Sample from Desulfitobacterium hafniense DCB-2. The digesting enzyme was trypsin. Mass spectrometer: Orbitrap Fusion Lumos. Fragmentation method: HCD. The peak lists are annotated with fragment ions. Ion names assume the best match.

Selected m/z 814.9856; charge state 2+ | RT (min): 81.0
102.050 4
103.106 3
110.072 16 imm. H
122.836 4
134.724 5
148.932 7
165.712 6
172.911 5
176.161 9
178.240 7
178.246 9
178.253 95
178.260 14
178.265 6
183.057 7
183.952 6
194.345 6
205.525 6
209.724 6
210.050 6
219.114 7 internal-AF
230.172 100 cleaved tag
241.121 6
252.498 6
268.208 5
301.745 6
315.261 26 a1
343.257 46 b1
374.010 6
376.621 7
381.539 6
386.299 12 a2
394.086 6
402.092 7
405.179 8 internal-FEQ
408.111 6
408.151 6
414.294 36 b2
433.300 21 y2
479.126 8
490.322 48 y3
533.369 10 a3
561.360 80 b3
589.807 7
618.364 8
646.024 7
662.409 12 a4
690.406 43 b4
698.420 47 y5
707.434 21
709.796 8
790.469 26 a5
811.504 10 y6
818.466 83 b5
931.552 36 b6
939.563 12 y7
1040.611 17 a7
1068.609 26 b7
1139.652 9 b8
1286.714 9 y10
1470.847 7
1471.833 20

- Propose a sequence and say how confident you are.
  (tmt)-LAFEQLHAGGK(tmt)
ID confidence: 0.99

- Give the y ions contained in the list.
  y2, y3, y5, y6, y7 and y10.